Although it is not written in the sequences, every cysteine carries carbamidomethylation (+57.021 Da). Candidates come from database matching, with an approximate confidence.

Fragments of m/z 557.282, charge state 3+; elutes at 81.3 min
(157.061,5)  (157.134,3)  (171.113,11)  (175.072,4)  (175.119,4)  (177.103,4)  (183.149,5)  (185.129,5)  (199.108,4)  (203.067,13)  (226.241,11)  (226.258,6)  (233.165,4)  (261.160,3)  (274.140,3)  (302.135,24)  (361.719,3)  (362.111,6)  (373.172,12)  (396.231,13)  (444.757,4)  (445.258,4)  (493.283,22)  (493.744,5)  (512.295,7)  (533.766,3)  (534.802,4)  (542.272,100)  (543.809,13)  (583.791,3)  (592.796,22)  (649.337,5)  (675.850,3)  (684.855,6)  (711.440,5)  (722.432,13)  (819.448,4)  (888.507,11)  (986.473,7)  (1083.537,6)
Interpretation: SDVALTPPS[Phospho]PLSIHR
Reliability: 99%
Mods: phosphorylation on S9 | Chemical formula: C70H117N20O25P | Calculated monoisotopic mass: 1668.8236 Da | Share of listed intensity explained: 85% | Residues whose order the peaks leave open: S1-D2, P8-S9, P10-L11, S12-H14
Matched peaks: {"157.134": "internal AL-CO", "171.113": "internal VA", "175.072": "a2", "175.119": "y1", "185.129": "internal AL", "199.108": "internal TP", "203.067": "b2", "274.140": "a3", "302.135": "b3", "361.719": "y6(2+)", "362.111": "internal PPS[Phospho]", "373.172": "b4", "396.231": "y7-H3PO4(2+)", "444.757": "y8-H3PO4(2+)", "445.258": "y8-H3PO4(2+) 13C", "493.283": "y9-H3PO4(2+)", "493.744": "y8(2+)", "512.295": "y4", "542.272": "y9(2+)", "543.809": "y10-H3PO4(2+)", "583.791": "y10-H2O(2+)", "592.796": "y10(2+)", "649.337": "y11(2+)", "675.850": "y12-H2O(2+)", "684.855": "y12(2+)", "722.432": "y6", "888.507": "y8-H3PO4", "1083.537": "y9"}

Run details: Organism(s): Arabidopsis thaliana. Sample conditions: strain: Col-0; genotype: wild type; material: shoot; treatment: abscisic acid (ABA); dose: 50 µM; time: 90 min; extract: phosphopeptide enrichment (HAMMOC). Proteins were subjected to digestion with trypsin. MS instrument: Q Exactive | fragmentation: HCD.